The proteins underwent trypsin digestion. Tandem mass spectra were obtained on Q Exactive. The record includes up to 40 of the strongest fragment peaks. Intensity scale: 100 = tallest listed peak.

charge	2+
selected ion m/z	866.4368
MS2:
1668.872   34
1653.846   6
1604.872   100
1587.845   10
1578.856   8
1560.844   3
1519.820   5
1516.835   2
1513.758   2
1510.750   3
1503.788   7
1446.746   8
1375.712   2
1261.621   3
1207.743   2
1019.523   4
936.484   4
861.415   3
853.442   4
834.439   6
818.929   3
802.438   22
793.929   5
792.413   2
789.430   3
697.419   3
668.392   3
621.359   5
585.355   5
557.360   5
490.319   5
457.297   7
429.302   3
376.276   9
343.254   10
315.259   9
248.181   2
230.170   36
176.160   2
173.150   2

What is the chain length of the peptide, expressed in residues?
Residue count: 10.

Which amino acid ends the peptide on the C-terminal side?
Lysine, symbol K.

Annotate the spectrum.
y1 376.276; y2 490.319; y3 621.359; y5 853.442; b1 343.254; b2 457.297; b3 585.355; y6-CH4SO 936.484; b4-CH4SO 668.392; b5-H2O 861.415; a1 315.259; a2 429.302; a3 557.360; parent-CH4SO++ 834.439; tag ion 230.170

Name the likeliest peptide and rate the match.
1. (tmt)-INQM(ox)M(ox)TMMNK(tmt) (0.95)

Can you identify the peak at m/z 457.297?
m/z 457.297 corresponds to b2, i.e. the first 2 residues (IN), charge 1+.